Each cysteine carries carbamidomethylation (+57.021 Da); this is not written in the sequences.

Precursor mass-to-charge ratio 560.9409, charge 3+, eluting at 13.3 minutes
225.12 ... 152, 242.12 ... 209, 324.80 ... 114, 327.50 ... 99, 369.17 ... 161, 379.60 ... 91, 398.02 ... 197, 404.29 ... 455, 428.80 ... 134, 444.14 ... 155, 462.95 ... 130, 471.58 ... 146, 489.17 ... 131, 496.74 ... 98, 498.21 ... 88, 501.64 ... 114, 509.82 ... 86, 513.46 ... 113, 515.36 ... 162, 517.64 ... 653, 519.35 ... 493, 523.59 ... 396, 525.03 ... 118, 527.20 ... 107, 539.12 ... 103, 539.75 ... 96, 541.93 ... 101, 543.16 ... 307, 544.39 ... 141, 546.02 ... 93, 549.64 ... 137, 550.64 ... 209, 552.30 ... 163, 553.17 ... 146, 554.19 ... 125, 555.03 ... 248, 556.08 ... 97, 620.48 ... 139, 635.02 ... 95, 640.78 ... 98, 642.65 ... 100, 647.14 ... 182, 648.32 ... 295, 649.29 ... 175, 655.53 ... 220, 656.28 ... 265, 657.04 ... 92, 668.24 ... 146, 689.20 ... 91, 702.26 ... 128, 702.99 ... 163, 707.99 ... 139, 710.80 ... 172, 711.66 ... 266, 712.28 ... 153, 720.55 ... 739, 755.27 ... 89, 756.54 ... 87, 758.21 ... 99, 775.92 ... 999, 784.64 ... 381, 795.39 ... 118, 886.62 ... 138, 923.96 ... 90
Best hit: IQEKEEEFEN[+0.9840]TRK
Assignment confidence: 0.70
Next best: LQEKEEEFEN[+0.9840]TRK, 0.30
I/L variants: identical fragment masses.
Identified fragments for the first candidate: y3 = 404.29, y4 = 519.35, y5 = 648.32, y6 = 795.39, y7^2 = 462.95, y8^2 = 527.20, y11^2 = 720.55, y12^2 = 784.64, y12^3 = 523.59, b2 = 242.12, b8^2 = 517.64, b2-NH3 = 225.12

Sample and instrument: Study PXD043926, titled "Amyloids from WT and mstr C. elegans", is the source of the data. This one is from Caenorhabditis elegans. Sample conditions: strain: N2; genotype: wild type; material: whole worms; time: young adult; extract: amyloid enrichment (water-recovered, NaCl-precipitated insoluble fraction). The digest was prepared with trypsin. Which instrument and fragmentation? Orbitrap Fusion Lumos and HCD. Fragment tolerance: 0.5 m/z.